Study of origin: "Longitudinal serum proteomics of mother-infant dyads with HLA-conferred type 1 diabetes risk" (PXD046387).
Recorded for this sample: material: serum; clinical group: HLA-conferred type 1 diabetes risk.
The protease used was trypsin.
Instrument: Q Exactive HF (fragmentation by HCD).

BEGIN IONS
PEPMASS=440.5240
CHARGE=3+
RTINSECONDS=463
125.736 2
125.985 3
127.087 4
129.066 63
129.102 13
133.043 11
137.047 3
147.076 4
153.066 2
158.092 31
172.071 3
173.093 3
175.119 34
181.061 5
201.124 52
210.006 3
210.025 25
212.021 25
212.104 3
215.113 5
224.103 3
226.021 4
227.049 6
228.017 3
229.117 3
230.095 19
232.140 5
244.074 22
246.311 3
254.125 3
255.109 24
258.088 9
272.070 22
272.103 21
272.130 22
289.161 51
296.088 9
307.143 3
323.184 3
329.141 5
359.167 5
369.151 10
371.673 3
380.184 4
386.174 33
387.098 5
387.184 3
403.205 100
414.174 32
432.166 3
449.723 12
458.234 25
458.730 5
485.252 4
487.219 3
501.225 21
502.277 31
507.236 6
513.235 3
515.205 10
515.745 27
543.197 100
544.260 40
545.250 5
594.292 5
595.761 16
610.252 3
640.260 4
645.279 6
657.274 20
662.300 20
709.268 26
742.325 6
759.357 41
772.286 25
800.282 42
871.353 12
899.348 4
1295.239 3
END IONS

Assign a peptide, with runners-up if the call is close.
EC(+57.02)DRPC(+57.02)VNGGR
Assignment confidence: near certain, 99%
Next best: none in contention

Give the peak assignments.
133.04 (Imm-C(cam)), 158.09 (y1-17), 172.07 (internal NG), 175.12 (y1), 215.11 (y2-17), 230.10 (internal PC(+57.02)-28), 232.14 (y2), 258.09 (internal PC(+57.02)), 272.07 (b2-18), 272.10 (b4-18^2), 289.16 (y3), 371.67 (y7-17^2), 380.18 (y7^2), 386.17 (y4-17), 387.10 (b3-18), 403.21 (y4), 432.17 (internal C(+57.02)DR), 449.72 (y8-17^2), 458.23 (y8^2), 485.25 (y5-17), 502.28 (y5), 507.24 (y9-17^2), 515.75 (y9^2), 543.20 (b4-18), 595.76 (y10^2), 645.28 (y6-17), 662.30 (y6), 742.33 (y7-17), 759.36 (y7), 800.28 (b6-18), 899.35 (b7-18)

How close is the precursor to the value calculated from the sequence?
Since the calculated m/z is 440.5242, the error works out to -0.4 ppm.

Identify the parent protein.
Attractin (ATRN, O75882), residues 100 to 110.

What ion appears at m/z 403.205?
m/z 403.205 is assigned as y4, that is, the last 4 residues (NGGR), charge 1+.

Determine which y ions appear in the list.
y1, y2, y3, y4, y5, y6, y7, y8, y9 and y10.